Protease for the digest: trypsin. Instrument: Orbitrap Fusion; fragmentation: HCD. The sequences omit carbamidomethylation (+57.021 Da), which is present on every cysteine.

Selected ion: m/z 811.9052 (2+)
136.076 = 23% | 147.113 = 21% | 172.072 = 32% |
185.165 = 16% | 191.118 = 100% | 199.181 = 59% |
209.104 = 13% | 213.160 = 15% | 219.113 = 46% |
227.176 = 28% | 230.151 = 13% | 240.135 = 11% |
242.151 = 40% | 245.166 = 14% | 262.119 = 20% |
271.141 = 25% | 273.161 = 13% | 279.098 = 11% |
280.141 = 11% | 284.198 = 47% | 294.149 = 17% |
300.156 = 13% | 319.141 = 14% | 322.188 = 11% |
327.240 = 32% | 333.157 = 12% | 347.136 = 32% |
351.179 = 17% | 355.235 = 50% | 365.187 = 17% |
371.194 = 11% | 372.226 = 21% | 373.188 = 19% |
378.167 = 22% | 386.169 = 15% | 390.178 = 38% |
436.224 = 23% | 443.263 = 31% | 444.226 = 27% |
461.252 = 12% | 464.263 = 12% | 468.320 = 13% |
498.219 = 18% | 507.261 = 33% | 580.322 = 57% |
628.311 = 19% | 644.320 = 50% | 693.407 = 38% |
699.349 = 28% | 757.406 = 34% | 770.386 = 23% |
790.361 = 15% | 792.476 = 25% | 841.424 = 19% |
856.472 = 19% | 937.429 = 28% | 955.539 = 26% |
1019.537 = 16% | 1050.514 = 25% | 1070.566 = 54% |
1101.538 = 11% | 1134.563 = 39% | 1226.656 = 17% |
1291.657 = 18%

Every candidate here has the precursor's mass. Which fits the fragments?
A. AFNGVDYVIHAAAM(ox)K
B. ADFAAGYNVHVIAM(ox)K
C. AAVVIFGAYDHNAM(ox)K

Final answer: A, AFNGVDYVIHAAAM(ox)K. Number of matched b and y ions: 13 for A, 4 for B and 4 for C.

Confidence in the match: 99%
Peak identities:
m/z 136.076: imm Y
m/z 147.113: y1+
m/z 191.118: a2+
m/z 219.113: b2+
m/z 230.151: y2-CH4SO+
m/z 271.141: int NGV
m/z 280.141: int HAA
m/z 294.149: y2+
m/z 319.141: int FNG
m/z 322.188: int IHA
m/z 333.157: b3+
m/z 351.179: int HAAA
m/z 365.187: y3+
m/z 372.226: y4-CH4SO+
m/z 378.167: int VDY
m/z 386.169: int NGVD
m/z 390.178: b4+
m/z 436.224: y4+
m/z 443.263: y5-CH4SO+
m/z 507.261: y5+
m/z 580.322: y6-CH4SO+
m/z 644.320: y6+
m/z 693.407: y7-CH4SO+
m/z 757.406: y7+
m/z 792.476: y8-CH4SO+
m/z 856.472: y8+
m/z 955.539: y9-CH4SO+
m/z 1019.537: y9+
m/z 1070.566: y10-CH4SO+
m/z 1134.563: y10+
m/z 1226.656: y12-CH4SO+